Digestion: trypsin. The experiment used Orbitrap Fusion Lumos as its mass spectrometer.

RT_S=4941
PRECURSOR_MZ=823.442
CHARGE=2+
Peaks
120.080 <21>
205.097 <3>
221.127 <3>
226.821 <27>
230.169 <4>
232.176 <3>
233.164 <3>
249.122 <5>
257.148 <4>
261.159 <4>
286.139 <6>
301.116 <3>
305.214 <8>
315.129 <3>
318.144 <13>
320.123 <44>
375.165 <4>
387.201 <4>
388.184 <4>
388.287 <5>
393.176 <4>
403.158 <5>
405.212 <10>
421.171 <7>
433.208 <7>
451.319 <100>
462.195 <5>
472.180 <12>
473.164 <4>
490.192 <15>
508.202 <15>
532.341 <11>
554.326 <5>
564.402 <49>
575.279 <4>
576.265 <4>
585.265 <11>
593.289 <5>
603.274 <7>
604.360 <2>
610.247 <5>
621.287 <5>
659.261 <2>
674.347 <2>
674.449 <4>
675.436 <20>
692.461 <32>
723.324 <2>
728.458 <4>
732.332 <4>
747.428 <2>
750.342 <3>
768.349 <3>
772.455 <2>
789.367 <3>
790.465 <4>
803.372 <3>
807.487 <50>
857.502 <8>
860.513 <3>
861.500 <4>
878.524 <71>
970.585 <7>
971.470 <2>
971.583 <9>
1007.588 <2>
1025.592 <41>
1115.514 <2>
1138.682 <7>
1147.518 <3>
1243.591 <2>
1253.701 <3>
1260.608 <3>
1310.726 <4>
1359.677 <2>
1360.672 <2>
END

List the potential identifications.
STFGDLFADQLK(tmtpro), 99%

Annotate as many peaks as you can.
451.319	y1
564.402	y2
692.461	y3
807.487	y4
878.524	y5
1025.592	y6
1138.682	y7
1253.701	y8
1310.726	y9
393.176	b4
508.202	b5
621.287	b6
768.349	b7
674.449	y3-H2O
675.436	y3-NH3
790.465	y4-NH3
860.513	y5-H2O
861.500	y5-NH3
1007.588	y6-H2O
318.144	b3-H2O
375.165	b4-H2O
490.192	b5-H2O
603.274	b6-H2O
750.342	b7-H2O
593.289	a6
205.097	FG internal
221.127	TF-CO internal
233.164	LF-CO internal
249.122	TF internal
261.159	LF internal
286.139	GDL internal
315.129	ADQ internal
320.123	FGD internal
421.171	TFGD internal
433.208	FGDL internal
462.195	FADQ internal
120.080	immonium F
305.214	whole tag

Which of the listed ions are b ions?
b4, b5, b6 and b7.

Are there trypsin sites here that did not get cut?
Missed sites: 0.

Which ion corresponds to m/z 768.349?
Peak at m/z 768.349, assigned b7: the first 7 residues (STFGDLF), charge 1+.